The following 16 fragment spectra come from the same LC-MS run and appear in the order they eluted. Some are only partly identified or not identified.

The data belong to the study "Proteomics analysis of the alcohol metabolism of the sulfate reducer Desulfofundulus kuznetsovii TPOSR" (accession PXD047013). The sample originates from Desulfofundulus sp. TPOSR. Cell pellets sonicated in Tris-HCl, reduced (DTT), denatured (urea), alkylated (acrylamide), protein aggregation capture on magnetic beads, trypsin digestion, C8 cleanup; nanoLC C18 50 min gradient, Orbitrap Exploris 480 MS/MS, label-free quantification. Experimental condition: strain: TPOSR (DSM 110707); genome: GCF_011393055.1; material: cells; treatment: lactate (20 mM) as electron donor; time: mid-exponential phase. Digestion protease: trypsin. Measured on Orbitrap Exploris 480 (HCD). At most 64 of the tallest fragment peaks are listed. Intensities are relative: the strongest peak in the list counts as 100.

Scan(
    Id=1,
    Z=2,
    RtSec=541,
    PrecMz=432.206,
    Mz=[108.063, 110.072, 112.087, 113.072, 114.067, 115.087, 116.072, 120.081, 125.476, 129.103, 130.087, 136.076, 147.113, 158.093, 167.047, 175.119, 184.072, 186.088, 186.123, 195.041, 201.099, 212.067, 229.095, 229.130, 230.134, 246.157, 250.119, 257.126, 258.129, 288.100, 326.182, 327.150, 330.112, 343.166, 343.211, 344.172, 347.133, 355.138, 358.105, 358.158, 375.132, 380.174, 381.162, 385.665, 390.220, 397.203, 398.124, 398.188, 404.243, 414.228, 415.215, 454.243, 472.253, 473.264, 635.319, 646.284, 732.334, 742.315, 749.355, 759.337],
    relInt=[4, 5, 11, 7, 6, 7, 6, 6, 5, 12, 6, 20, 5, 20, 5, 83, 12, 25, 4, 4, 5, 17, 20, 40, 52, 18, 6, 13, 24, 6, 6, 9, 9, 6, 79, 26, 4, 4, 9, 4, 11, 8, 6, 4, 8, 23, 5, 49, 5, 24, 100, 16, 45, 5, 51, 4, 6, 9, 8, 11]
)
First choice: NNYEPAR
Estimated confidence: confident
Monoisotopic mass: 862.3933 Da
Fragment matches:
m/z 112.087: R-NH3 immonium
m/z 136.076: Y immonium
m/z 158.093: y1-NH3
m/z 175.119: y1
m/z 201.099: a2
m/z 212.067: b2-NH3
m/z 229.095: b2
m/z 229.130: y2-NH3
m/z 246.157: y2
m/z 326.182: y3-NH3
m/z 343.211: y3
m/z 375.132: b3-NH3
m/z 454.243: y4-H2O
m/z 472.253: y4
m/z 635.319: y5
m/z 732.334: y6-NH3
m/z 749.355: y6

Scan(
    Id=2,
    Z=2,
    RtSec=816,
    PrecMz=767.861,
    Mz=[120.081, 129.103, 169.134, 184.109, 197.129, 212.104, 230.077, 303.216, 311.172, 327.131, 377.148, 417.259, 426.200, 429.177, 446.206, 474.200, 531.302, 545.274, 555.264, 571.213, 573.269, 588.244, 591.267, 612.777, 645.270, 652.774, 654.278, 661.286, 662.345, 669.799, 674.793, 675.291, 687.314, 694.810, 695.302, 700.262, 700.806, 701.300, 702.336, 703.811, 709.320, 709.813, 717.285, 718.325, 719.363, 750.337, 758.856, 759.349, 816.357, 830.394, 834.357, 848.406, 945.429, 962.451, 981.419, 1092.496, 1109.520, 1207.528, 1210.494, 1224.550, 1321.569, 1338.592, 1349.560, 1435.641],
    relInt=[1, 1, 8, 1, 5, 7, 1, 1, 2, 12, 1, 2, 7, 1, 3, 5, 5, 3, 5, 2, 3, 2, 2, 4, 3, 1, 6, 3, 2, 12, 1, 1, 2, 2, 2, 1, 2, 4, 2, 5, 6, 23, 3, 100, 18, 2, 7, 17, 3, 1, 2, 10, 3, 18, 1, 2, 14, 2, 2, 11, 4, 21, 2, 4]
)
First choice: VPNDFNEGMNNRK
Estimated confidence: confident
Monoisotopic mass: 1533.6994 Da
Fragment matches:
m/z 120.081: F immonium
m/z 129.103: y1-H2O
m/z 169.134: a2
m/z 184.109: PN-CO internal
m/z 197.129: b2
m/z 212.104: PN internal
m/z 230.077: ND internal
m/z 303.216: y2
m/z 311.172: b3
m/z 327.131: PND internal
m/z 377.148: NDF internal
m/z 417.259: y3
m/z 426.200: b4
m/z 474.200: PNDF internal
m/z 531.302: y4
m/z 545.274: a5
m/z 555.264: y9++
m/z 573.269: b5
m/z 588.244: PNDFN internal
m/z 612.777: y10++
m/z 661.286: y11-NH3++
m/z 662.345: y5
m/z 669.799: y11++
m/z 687.314: b6
m/z 694.810: b12++
m/z 702.336: y6-NH3
m/z 709.320: y12-H2O++
m/z 709.813: y12-NH3++
m/z 717.285: PNDFNE internal
m/z 718.325: y12++
m/z 719.363: y6
m/z 758.856: prec-H2O++
m/z 759.349: prec-NH3++
m/z 816.357: b7
m/z 830.394: y7-H2O
m/z 848.406: y7
m/z 945.429: y8-NH3
m/z 962.451: y8
m/z 1092.496: y9-NH3
m/z 1109.520: y9
m/z 1207.528: y10-NH3
m/z 1224.550: y10
m/z 1321.569: y11-NH3
m/z 1338.592: y11
m/z 1435.641: y12

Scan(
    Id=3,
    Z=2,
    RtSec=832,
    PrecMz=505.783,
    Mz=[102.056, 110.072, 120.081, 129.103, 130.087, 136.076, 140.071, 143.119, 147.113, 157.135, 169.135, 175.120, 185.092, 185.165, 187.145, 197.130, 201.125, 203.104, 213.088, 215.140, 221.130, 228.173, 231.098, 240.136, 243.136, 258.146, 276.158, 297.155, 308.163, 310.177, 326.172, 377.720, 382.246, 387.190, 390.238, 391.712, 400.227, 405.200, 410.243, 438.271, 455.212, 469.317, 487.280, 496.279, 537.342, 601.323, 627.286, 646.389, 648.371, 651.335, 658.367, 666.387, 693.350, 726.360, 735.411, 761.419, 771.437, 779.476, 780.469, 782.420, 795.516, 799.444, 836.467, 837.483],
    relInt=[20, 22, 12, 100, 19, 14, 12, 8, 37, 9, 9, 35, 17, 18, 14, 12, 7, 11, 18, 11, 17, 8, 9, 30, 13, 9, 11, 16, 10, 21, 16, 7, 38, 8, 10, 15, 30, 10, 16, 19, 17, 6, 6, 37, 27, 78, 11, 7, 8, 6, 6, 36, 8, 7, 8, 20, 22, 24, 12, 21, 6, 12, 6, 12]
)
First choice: [Gln->pyro-Glu]-QKGIPVEEK
Estimated confidence: confident
Monoisotopic mass: 1009.5444 Da
Fragment matches:
m/z 102.056: E immonium
m/z 129.103: y1-H2O
m/z 130.087: y1-NH3
m/z 147.113: y1
m/z 240.136: b2
m/z 258.146: y2-H2O
m/z 276.158: y2
m/z 297.155: b3
m/z 308.163: PVE-H2O internal
m/z 326.172: PVE internal
m/z 382.246: a4
m/z 387.190: y3-H2O
m/z 405.200: y3
m/z 410.243: b4
m/z 601.323: y5
m/z 735.411: b7
m/z 771.437: y7

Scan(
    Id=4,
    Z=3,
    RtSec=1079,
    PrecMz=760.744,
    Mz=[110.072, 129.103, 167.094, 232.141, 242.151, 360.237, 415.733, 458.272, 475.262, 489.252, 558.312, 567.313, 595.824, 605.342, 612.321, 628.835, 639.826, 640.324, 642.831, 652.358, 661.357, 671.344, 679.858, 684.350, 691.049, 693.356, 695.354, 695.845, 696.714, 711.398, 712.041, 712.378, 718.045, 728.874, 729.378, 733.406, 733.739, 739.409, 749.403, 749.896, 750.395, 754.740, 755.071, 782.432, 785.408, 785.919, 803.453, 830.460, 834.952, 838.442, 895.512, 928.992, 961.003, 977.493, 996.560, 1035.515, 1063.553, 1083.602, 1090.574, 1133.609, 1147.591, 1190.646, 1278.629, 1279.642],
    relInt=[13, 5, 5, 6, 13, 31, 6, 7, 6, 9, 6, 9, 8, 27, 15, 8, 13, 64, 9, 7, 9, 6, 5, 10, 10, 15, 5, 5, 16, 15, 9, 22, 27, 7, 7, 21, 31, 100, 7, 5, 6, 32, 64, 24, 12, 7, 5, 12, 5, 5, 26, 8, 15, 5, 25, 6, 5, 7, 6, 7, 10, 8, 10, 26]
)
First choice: RSTIFPQM[Oxidation]IGHTLAVHDGRK
Estimated confidence: tentative
Competing matches: RSTIFPQM[Oxidation]IGHTIAVHDGRK (tentative)
Fragment matches for the first candidate:
m/z 110.072: H immonium
m/z 129.103: y1-H2O
m/z 360.237: y3
m/z 415.733: b7++
m/z 458.272: b4
m/z 475.262: y4
m/z 489.252: b8++
m/z 558.312: y10-H2O++
m/z 567.313: y10++
m/z 595.824: y11++
m/z 605.342: b5
m/z 612.321: y5
m/z 642.831: b11++
m/z 652.358: y12++
m/z 684.350: b12-H2O++
m/z 693.356: b12++
m/z 711.398: y6
m/z 739.409: prec-CH4SO+++
m/z 749.896: b13++
m/z 750.395: b13++ 13C
m/z 754.740: prec-H2O+++
m/z 755.071: prec-NH3+++
m/z 782.432: y7
m/z 785.408: b14++
m/z 830.460: b7
m/z 834.952: b15++
m/z 838.442: y15++
m/z 895.512: y8
m/z 961.003: b17++
m/z 977.493: b8
m/z 996.560: y9
m/z 1083.602: b10-CH4SO
m/z 1090.574: b9
m/z 1133.609: y10
m/z 1147.591: b10
m/z 1190.646: y11

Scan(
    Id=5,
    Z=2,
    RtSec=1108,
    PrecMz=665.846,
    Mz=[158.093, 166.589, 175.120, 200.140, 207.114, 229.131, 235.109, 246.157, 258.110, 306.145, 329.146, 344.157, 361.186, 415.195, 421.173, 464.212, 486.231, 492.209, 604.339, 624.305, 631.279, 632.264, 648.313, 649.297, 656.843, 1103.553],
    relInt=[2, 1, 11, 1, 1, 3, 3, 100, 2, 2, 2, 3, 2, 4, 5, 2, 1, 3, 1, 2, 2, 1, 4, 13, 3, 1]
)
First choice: QVEEQIESIQK
Estimated confidence: tentative
Fragment matches:
m/z 200.140: a2
m/z 604.339: y5
m/z 656.843: prec-H2O++
m/z 1103.553: y9

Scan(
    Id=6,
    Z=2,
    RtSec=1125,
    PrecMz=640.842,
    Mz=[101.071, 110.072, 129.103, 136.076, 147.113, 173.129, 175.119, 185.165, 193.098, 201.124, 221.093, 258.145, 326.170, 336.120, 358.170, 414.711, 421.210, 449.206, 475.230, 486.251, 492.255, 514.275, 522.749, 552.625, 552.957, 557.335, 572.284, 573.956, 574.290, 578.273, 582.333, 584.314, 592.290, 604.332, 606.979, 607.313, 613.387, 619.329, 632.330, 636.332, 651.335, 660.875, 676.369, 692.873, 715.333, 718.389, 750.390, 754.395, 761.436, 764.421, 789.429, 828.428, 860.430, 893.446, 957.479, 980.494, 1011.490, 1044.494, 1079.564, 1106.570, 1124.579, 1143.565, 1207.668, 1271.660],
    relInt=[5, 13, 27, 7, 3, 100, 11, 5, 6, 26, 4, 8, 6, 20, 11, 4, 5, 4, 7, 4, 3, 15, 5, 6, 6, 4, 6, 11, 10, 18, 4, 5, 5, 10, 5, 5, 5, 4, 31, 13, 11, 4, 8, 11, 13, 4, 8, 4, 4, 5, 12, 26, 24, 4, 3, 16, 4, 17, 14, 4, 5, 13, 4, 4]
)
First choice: RIQEYVPGYR
Estimated confidence: fairly confident
Monoisotopic mass: 1279.6673 Da
Fragment matches:
m/z 101.071: Q immonium
m/z 136.076: Y immonium
m/z 175.119: y1
m/z 475.230: y4-NH3
m/z 492.255: y4
m/z 632.330: prec-NH3++
m/z 754.395: y6
m/z 761.436: a6
m/z 789.429: b6
m/z 1011.490: y8
m/z 1106.570: b9
m/z 1124.579: y9

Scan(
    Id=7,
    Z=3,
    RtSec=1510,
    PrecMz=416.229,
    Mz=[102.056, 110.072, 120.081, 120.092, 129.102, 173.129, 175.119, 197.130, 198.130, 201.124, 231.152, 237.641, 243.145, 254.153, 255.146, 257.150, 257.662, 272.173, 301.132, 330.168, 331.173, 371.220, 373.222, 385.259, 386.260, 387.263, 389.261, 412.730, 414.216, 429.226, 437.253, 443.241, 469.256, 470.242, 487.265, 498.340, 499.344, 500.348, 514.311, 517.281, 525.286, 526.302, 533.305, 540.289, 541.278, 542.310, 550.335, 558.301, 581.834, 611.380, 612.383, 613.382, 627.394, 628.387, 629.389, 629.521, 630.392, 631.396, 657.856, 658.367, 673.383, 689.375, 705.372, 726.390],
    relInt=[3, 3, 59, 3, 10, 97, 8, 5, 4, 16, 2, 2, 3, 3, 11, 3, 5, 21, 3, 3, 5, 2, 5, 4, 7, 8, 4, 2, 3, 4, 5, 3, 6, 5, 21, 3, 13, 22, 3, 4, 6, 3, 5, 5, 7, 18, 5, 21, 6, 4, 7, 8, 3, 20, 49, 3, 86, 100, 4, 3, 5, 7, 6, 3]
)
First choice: KNWLFANTPR
Estimated confidence: confident
Monoisotopic mass: 1245.6618 Da
Fragment matches:
m/z 120.081: F immonium
m/z 175.119: y1
m/z 243.145: b2
m/z 255.146: y2-NH3
m/z 272.173: y2
m/z 373.222: y3
m/z 414.216: NWL internal
m/z 429.226: b3
m/z 469.256: y4-H2O
m/z 470.242: y4-NH3
m/z 487.265: y4
m/z 525.286: b4-NH3
m/z 540.289: y5-H2O
m/z 541.278: y5-NH3
m/z 542.310: b4
m/z 558.301: y5
m/z 689.375: b5
m/z 705.372: y6

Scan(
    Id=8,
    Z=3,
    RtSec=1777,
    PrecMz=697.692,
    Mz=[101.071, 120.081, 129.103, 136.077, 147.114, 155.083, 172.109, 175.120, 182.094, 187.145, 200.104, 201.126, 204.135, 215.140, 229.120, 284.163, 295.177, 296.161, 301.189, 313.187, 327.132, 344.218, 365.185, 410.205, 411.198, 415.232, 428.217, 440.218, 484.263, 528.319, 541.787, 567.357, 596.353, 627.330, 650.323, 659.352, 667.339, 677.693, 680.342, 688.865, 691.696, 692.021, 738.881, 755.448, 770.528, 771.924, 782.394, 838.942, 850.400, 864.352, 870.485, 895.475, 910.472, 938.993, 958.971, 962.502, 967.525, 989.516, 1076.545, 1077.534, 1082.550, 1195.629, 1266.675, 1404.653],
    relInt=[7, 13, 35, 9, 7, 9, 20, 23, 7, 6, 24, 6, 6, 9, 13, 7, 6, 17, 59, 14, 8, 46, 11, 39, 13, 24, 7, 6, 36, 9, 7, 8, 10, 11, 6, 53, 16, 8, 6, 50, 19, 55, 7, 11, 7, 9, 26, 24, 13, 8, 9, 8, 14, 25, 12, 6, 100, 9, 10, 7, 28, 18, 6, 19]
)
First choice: DRNYGEEVAAAIDKEVRR
Estimated confidence: fairly confident
Monoisotopic mass: 2090.0505 Da
Fragment matches:
m/z 136.077: Y immonium
m/z 175.120: y1
m/z 344.218: y5++
m/z 659.352: y17+++
m/z 691.696: prec-H2O+++
m/z 692.021: prec-NH3+++
m/z 771.924: y14++
m/z 864.352: b7
m/z 910.472: y16++
m/z 1404.653: b13
Probable co-eluting peptide: QALDPDNLLNPGK (2+), giving y1 147.114, b2 200.104, y2 204.135, y3 301.189, b3 313.187, y4 415.232, b4 428.217, y5 528.319, y7 755.448, y9 967.525, y10 1082.550, y11 1195.629, y12 1266.675

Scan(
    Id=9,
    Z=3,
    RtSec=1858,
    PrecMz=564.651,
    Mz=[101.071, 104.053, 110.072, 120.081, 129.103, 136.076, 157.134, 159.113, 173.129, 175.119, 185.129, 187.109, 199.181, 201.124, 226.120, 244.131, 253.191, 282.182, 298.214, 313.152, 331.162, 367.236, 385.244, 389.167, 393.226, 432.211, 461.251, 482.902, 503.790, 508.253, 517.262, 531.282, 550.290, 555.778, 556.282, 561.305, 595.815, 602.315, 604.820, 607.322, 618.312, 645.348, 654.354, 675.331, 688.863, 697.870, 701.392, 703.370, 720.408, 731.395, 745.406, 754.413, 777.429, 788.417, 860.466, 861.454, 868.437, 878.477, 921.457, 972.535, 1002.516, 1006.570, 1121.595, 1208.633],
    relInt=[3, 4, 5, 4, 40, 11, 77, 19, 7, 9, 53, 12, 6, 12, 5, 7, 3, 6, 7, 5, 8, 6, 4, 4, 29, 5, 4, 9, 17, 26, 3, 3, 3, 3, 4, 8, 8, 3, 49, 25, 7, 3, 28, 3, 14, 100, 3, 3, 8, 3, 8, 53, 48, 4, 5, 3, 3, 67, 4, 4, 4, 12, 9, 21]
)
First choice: ALISVSDKTGLVDFAR
Estimated confidence: confident
Monoisotopic mass: 1690.9254 Da
Fragment matches:
m/z 120.081: F immonium
m/z 157.134: a2
m/z 159.113: SV-CO internal
m/z 173.129: IS-CO internal
m/z 175.119: y1
m/z 185.129: b2
m/z 187.109: SV internal
m/z 201.124: IS internal
m/z 244.131: DK internal
m/z 298.214: b3
m/z 313.152: SDK-H2O internal
m/z 331.162: SDK internal
m/z 367.236: b4-H2O
m/z 385.244: b4
m/z 389.167: SVSD internal
m/z 393.226: y3
m/z 432.211: SDKT internal
m/z 503.790: y9++
m/z 508.253: y4
m/z 561.305: y10++
m/z 595.815: y11-H2O++
m/z 604.820: y11++
m/z 607.322: y5
m/z 645.348: y12-H2O++
m/z 654.354: y12++
m/z 688.863: y13-H2O++
m/z 697.870: y13++
m/z 720.408: y6
m/z 745.406: y14-H2O++
m/z 754.413: y14++
m/z 777.429: y7
m/z 860.466: y8-H2O
m/z 861.454: y8-NH3
m/z 878.477: y8
m/z 972.535: b10
m/z 1006.570: y9
m/z 1121.595: y10
m/z 1208.633: y11

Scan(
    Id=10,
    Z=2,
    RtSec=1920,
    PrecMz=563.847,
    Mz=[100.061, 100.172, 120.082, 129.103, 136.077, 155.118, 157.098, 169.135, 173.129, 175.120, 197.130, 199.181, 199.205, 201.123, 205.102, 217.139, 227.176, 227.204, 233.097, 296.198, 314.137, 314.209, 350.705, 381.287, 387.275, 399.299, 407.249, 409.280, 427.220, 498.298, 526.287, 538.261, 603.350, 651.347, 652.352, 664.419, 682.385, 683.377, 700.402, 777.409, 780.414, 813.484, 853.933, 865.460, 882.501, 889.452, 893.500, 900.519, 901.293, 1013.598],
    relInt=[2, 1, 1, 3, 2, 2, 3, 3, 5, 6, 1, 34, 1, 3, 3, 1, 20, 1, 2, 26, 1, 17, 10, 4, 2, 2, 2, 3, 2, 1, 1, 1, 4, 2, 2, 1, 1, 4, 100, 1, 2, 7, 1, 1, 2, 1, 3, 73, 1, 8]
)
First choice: ILSIPSELVR
Estimated confidence: confident
Monoisotopic mass: 1125.6758 Da
Fragment matches:
m/z 173.129: LS-CO internal
m/z 175.120: y1
m/z 199.181: a2
m/z 201.123: LS internal
m/z 227.176: b2
m/z 296.198: b3-H2O
m/z 314.137: PSE internal
m/z 314.209: b3
m/z 350.705: y6++
m/z 387.275: y3
m/z 407.249: y7++
m/z 409.280: b4-H2O
m/z 427.220: IPSE internal
m/z 526.287: PSELV internal
m/z 603.350: y5
m/z 682.385: y6-H2O
m/z 683.377: y6-NH3
m/z 700.402: y6
m/z 813.484: y7
m/z 882.501: y8-H2O
m/z 900.519: y8
m/z 1013.598: y9

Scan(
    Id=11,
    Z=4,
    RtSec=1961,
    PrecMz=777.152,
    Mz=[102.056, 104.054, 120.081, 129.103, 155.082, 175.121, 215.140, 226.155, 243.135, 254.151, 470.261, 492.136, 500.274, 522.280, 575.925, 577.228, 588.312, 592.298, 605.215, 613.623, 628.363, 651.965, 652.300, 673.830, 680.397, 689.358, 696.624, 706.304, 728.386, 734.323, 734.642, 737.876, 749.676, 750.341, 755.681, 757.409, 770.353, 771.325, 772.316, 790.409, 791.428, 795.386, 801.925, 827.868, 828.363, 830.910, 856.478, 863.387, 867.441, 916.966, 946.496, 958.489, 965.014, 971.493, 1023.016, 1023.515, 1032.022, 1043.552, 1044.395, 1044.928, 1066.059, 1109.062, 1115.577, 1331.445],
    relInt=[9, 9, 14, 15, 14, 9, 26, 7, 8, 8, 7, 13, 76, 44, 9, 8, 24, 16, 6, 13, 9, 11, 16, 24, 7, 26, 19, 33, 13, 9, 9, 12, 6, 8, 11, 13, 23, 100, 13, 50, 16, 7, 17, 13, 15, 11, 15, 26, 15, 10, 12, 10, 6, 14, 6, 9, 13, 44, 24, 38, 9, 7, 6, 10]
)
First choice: MNKILEVDRENLFMVTEPGVTTGEVQR
Estimated confidence: fairly confident
Monoisotopic mass: 3104.5635 Da
Fragment matches:
m/z 102.056: E immonium
m/z 104.054: M immonium
m/z 120.081: F immonium
m/z 175.121: y1
m/z 254.151: PGV internal
m/z 522.280: y10++
m/z 588.312: y5
m/z 689.358: y6
m/z 728.386: b12++
m/z 790.409: y7
m/z 801.925: b13++
m/z 867.441: b14++
m/z 916.966: b15++
m/z 946.496: y9
m/z 958.489: b16-H2O++
m/z 1023.016: b17-H2O++
m/z 1023.515: b17-NH3++
m/z 1032.022: b17++
m/z 1043.552: y10
m/z 1109.062: b19++

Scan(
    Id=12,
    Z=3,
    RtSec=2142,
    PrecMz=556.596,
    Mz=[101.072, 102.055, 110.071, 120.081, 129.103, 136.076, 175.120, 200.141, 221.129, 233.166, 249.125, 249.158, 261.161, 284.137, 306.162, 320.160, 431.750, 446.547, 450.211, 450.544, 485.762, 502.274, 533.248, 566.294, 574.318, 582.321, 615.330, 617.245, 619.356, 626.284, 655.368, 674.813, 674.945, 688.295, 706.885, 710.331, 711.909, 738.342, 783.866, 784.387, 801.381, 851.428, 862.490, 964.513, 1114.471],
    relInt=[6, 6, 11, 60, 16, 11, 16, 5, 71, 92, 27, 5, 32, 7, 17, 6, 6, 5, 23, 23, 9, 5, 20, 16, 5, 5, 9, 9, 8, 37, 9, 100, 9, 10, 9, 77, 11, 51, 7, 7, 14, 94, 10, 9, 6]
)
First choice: TFAPWVDMEREMR
Estimated confidence: confident
Monoisotopic mass: 1666.7596 Da
Fragment matches:
m/z 102.055: E immonium
m/z 120.081: F immonium
m/z 175.120: y1
m/z 221.129: a2
m/z 249.125: b2
m/z 306.162: y2
m/z 320.160: b3
m/z 450.211: y10+++
m/z 450.544: y10+++ 13C
m/z 533.248: y8++
m/z 626.284: y9++
m/z 674.813: y10++
m/z 710.331: y11++
m/z 783.866: y12++

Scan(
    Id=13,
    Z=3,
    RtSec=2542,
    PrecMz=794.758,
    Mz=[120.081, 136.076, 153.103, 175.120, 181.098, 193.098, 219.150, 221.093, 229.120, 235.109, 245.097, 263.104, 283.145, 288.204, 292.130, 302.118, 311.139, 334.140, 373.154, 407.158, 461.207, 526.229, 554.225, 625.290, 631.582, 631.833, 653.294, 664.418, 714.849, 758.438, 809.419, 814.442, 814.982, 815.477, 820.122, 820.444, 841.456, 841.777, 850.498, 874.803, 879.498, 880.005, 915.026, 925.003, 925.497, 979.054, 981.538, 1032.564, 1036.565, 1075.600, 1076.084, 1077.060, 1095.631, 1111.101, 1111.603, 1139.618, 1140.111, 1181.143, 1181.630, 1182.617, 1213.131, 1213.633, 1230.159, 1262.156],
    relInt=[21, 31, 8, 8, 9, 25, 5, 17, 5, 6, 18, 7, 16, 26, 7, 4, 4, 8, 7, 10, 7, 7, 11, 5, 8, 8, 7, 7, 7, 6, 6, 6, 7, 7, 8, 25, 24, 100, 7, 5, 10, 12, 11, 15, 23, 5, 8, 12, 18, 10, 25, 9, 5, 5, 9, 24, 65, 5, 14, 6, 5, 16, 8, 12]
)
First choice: YFDQAEIVTQTLPGRFLDLR
Estimated confidence: fairly confident
Monoisotopic mass: 2381.2379 Da
Fragment matches:
m/z 120.081: F immonium
m/z 136.076: Y immonium
m/z 175.120: y1
m/z 283.145: a2
m/z 288.204: y2
m/z 311.139: b2
m/z 526.229: a4
m/z 554.225: b4
m/z 758.438: y13++
m/z 814.982: y14++
m/z 815.477: y14++ 13C
m/z 879.498: y15++
m/z 880.005: y15++ 13C
m/z 915.026: y16++
m/z 979.054: y17++
m/z 1036.565: y18++
Probable co-eluting peptide: GYADFVPM[Oxidation]GASTIPLRGSEDIMWTIKFR (4+), giving b2 221.093, b3 292.130, b4 407.158, b6 653.294, y5 664.418, y6 850.498, y7 981.538

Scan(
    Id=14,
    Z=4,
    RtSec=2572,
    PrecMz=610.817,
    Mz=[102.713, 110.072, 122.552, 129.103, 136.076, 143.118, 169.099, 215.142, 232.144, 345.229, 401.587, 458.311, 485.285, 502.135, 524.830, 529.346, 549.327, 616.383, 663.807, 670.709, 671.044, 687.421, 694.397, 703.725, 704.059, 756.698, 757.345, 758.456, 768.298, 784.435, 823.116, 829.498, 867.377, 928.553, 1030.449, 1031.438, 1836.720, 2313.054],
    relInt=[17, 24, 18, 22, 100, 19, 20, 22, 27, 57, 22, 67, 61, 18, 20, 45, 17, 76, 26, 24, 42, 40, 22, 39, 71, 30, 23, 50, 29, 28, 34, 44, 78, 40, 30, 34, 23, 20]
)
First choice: MGHPESEVYLSNPAVAAASAILGR
Estimated confidence: confident
Monoisotopic mass: 2439.2216 Da
Fragment matches:
m/z 110.072: H immonium
m/z 136.076: Y immonium
m/z 169.099: PA internal
m/z 232.144: y2
m/z 345.229: y3
m/z 458.311: y4
m/z 529.346: y5
m/z 616.383: y6
m/z 663.807: b12-H2O++
m/z 687.421: y7
m/z 758.456: y8
m/z 768.298: b7
m/z 829.498: y9
m/z 867.377: b8
m/z 928.553: y10
m/z 1030.449: b9

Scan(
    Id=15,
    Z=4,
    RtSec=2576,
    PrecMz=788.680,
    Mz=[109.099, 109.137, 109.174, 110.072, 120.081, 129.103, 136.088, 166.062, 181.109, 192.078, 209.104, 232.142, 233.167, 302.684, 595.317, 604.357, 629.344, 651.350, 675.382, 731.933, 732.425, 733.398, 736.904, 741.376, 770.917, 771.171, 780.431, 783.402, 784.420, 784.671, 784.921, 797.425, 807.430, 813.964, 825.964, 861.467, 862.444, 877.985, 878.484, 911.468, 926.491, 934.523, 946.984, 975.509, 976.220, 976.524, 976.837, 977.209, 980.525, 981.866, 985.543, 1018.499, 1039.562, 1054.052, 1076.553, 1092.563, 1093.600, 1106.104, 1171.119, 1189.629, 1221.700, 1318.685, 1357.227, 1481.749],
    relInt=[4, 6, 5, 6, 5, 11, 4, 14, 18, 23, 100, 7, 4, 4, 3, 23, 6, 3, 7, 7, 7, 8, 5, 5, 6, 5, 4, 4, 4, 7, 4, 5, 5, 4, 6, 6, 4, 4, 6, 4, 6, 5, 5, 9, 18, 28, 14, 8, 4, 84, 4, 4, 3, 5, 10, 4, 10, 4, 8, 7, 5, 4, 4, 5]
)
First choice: AHPADRLGQELIKQIYELTNQEPFKGR
Estimated confidence: fairly confident
Monoisotopic mass: 3150.6574 Da
Fragment matches:
m/z 110.072: H immonium
m/z 120.081: F immonium
m/z 181.109: a2
m/z 209.104: b2
m/z 232.142: y2
m/z 302.684: y5++
m/z 595.317: y10++
m/z 604.357: y5
m/z 651.350: b12++
m/z 733.398: y6
m/z 741.376: y12++
m/z 770.917: b14-NH3++
m/z 784.420: prec-NH3++++
m/z 784.671: prec-NH3++++ 13C
m/z 784.921: prec-NH3++++ 13C2
m/z 861.467: y7
m/z 975.509: y8
m/z 981.866: y25+++
m/z 1076.553: y9
m/z 1189.629: y10
m/z 1318.685: y11
m/z 1481.749: y12

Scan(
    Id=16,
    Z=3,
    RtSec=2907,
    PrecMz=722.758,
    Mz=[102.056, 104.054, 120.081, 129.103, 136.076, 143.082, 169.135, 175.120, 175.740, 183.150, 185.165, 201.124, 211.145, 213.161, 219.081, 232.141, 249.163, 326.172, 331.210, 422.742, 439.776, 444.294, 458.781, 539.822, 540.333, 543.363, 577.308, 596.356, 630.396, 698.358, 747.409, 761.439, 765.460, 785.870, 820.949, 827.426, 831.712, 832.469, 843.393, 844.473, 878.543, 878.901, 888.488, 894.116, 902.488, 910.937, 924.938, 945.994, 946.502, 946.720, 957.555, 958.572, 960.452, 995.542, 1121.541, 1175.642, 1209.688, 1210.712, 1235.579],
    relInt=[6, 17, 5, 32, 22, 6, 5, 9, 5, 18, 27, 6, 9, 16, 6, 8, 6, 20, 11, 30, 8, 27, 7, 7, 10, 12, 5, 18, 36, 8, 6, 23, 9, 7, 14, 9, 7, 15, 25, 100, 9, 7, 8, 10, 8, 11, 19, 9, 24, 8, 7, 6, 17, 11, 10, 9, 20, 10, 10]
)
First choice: KLGPIQQIISMIPGLGNMKK
Estimated confidence: fairly confident
Monoisotopic mass: 2165.2428 Da
Fragment matches:
m/z 104.054: M immonium
m/z 129.103: y1-H2O
m/z 422.742: y8++
m/z 439.776: b8++
m/z 577.308: y5
m/z 596.356: b11-H2O++
m/z 747.409: y7
m/z 765.460: b7
m/z 820.949: y15-NH3++
m/z 844.473: y8
m/z 878.543: b8
m/z 957.555: y9
m/z 1175.642: y11
m/z 1209.688: b11